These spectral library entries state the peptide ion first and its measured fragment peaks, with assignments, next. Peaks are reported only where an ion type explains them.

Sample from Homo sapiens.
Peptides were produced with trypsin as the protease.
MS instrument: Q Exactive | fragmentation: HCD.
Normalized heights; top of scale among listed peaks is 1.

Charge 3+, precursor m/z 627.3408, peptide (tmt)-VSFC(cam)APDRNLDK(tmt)
1. 120.081 0.05 = F immonium
2. 133.043 0.04 = C(cam) immonium
3. 230.170 1.00 = whole tag
4. 301.244 0.14 = a1
5. 329.239 0.21 = b1
6. 376.276 0.54 = y1
7. 416.271 0.06 = b2
8. 429.255 0.03 = y5-NH3++
9. 437.767 0.26 = y5++
10. 491.301 0.17 = y2
11. 535.344 0.04 = a3
12. 545.331 0.03 = b3-H2O
13. 563.337 0.12 = b3
14. 581.797 0.03 = b8++
15. 604.385 0.04 = y3
16. 638.819 0.03 = b9++
17. 695.373 0.05 = a4
18. 718.427 0.05 = y4
19. 723.370 0.15 = b4
20. 776.393 0.05 = y11++
21. 794.406 0.17 = b5
22. 1006.479 0.05 = b7
23. 1069.588 0.03 = y7-NH3
24. 1551.761 0.04 = y11
Confidence: 0.99

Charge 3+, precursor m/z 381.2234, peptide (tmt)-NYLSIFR
1. 120.081 0.29 = F immonium
2. 158.092 0.15 = y1-NH3
3. 173.128 0.23 = int(LS-CO)
4. 175.119 0.47 = y1
5. 183.114 0.02 = int(LS-H2O)
6. 201.124 0.10 = int(LS)
7. 230.170 0.16 = whole tag
8. 305.161 0.38 = y2-NH3
9. 322.187 0.27 = y2
10. 418.246 0.02 = y3-NH3
11. 435.272 0.24 = y3
12. 479.282 0.58 = a2
13. 490.250 0.05 = b2-NH3
14. 505.276 0.02 = y4-NH3
15. 507.277 1.00 = b2
16. 522.303 0.68 = y4
17. 603.334 0.07 = b3-NH3
18. 617.378 0.01 = y5-H2O
19. 618.363 0.02 = y5-NH3
20. 635.387 0.18 = y5
Confidence: 0.98